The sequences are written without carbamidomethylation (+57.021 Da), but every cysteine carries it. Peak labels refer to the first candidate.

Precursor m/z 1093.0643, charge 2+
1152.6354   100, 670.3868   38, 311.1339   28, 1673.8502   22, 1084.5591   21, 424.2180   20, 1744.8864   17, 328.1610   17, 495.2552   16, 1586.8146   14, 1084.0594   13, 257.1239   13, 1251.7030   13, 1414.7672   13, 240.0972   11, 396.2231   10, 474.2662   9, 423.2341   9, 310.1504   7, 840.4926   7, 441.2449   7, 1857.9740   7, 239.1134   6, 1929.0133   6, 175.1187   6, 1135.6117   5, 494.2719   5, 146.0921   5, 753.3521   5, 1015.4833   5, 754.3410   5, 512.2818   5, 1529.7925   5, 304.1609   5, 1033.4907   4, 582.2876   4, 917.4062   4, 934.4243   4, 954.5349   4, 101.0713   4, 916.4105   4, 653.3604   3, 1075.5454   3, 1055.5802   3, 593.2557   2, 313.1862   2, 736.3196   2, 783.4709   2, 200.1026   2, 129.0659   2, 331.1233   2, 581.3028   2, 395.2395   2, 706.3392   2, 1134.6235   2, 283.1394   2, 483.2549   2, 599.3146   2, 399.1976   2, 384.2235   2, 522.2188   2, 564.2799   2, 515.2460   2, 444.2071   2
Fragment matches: 175.1187: y1; 304.1609: y2; 474.2662: y4; 670.3868: y6; 783.4709: y7; 840.4926: y8; 954.5349: y9; 1055.5802: y10; 1152.6354: y11; 1251.7030: y12; 1414.7672: y13; 1529.7925: y14; 1586.8146: y15; 1673.8502: y16; 1744.8864: y17; 1857.9740: y18; 1929.0133: y19; 257.1239: b2; 328.1610: b3; 441.2449: b4; 512.2818: b5; 599.3146: b6; 934.4243: b9; 1033.4907: b10; 653.3604: y6-NH3; 1134.6235: y11-H2O; 1135.6117: y11-NH3; 239.1134: b2-H2O; 240.0972: b2-NH3; 310.1504: b3-H2O; 311.1339: b3-NH3; 423.2341: b4-H2O; 424.2180: b4-NH3; 494.2719: b5-H2O; 495.2552: b5-NH3; 581.3028: b6-H2O; 582.2876: b6-NH3; 753.3521: b8-H2O; 754.3410: b8-NH3; 916.4105: b9-H2O; 917.4062: b9-NH3; 1015.4833: b10-H2O; 101.0713: a1; 1084.0594: prec-H2O 2+; 1084.5591: prec-NH3 2+; 200.1026: int(QA); 313.1862: int(QAL); 331.1233: int(ASGD); 384.2235: int(QALA); 483.2549: int(PTNGL)
Sequence: QQALASGDYVPTNGLPVGIER (firm, 99%)
PTMs: none
Calculated mass: 2184.1175 Da
Matched intensity: 93%
Measured neutral mass: 2184.114 Da

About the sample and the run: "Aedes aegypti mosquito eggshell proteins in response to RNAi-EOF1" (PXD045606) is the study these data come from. organism=Aedes aegypti aegypti. Conditions of this sample: material: eggshell from mature ovarian follicles; extract: 6 M guanidine hydrochloride extraction, gel band; time: 4 days after blood meal. The sample was digested using trypsin. Tandem mass spectra were obtained on Q Exactive Plus.